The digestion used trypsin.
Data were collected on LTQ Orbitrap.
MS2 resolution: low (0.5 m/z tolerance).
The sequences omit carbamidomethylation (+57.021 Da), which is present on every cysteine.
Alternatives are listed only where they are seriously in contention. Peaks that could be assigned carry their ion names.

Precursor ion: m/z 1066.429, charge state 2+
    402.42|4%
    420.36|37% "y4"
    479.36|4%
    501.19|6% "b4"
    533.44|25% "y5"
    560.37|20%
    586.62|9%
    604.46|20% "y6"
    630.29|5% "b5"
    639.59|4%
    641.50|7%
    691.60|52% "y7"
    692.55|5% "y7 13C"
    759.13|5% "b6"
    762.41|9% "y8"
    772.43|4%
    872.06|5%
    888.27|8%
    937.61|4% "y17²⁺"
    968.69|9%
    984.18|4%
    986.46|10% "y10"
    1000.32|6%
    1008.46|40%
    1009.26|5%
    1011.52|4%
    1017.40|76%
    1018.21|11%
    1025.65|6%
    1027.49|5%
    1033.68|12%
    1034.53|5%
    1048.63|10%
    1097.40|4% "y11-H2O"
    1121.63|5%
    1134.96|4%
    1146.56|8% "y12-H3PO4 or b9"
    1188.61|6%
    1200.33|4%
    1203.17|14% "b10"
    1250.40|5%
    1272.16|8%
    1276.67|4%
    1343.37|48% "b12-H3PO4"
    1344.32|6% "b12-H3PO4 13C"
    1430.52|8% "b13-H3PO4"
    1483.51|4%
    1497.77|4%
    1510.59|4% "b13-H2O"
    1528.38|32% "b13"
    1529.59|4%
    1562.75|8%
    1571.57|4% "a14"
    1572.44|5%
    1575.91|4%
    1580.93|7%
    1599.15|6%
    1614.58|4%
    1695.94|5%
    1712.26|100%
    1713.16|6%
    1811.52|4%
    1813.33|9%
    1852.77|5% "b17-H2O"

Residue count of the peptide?
A total of 19 residues.

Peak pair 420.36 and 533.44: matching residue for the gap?
Spacing 113.08 -> leucine or isoleucine (L/I), residue mass 113.08.

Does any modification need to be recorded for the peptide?
Yes, this peptide carries acetylation on the N-terminus and phosphorylation on S11.

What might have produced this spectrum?
(ac)-SEIEEEEEEGS(ph)ASAITGSR
Assignment confidence: 99%

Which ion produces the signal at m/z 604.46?
The signal at m/z 604.46 is annotated y6: the last 6 residues (AITGSR), charge 1+.

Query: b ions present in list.
b4, b5, b6, b10 and b13.

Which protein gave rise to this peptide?
Uncharacterized protein At4g15545 (At4g15545, Q93W28), residues 2 to 20 (other genes whose proteins hold it: 1).